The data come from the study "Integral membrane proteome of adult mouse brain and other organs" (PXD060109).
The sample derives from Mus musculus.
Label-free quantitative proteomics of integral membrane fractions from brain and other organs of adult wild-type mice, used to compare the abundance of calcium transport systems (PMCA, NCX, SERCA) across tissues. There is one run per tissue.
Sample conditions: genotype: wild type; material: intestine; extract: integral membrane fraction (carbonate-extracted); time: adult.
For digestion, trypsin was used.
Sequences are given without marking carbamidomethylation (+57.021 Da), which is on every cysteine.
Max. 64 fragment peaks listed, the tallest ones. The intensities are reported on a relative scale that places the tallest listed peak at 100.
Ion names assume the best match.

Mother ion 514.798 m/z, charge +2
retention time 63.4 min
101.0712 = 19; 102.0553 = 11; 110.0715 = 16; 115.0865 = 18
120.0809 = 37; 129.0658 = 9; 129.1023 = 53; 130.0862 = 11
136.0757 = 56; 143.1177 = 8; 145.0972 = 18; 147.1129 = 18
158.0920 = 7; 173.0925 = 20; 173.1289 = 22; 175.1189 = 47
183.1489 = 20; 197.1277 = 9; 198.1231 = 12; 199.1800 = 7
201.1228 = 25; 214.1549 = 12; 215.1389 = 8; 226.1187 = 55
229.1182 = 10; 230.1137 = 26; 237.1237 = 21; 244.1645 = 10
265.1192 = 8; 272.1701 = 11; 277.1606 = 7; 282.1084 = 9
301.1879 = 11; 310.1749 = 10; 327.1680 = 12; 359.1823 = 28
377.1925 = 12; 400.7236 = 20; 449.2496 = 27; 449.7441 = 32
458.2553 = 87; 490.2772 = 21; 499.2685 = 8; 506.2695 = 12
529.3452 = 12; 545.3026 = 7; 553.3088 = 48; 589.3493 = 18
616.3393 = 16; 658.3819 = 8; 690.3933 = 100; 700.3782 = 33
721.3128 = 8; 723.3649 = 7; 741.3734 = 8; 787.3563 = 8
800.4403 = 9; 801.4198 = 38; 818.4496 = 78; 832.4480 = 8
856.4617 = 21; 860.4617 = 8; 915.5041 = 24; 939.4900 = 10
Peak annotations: {"175.1189": "y1", "377.1925": "y2", "490.2772": "y3", "589.3493": "y4", "690.3933": "y5", "818.4496": "y6", "915.5041": "y7", "458.2553": "y7(2+)", "158.0920": "y1-NH3", "359.1823": "y2-H2O", "800.4403": "y6-H2O", "801.4198": "y6-NH3", "400.7236": "y6-H2O(2+)", "449.2496": "y7-H2O(2+)", "449.7441": "y7-NH3(2+)", "183.1489": "a2", "327.1680": "int(PQT)", "101.0712": "Q immonium"}
Possible peptides:
1. IPQTVLW[+15.9949]R: 90%
Calculated mass: 1027.5815 Da; Explained intensity: 44%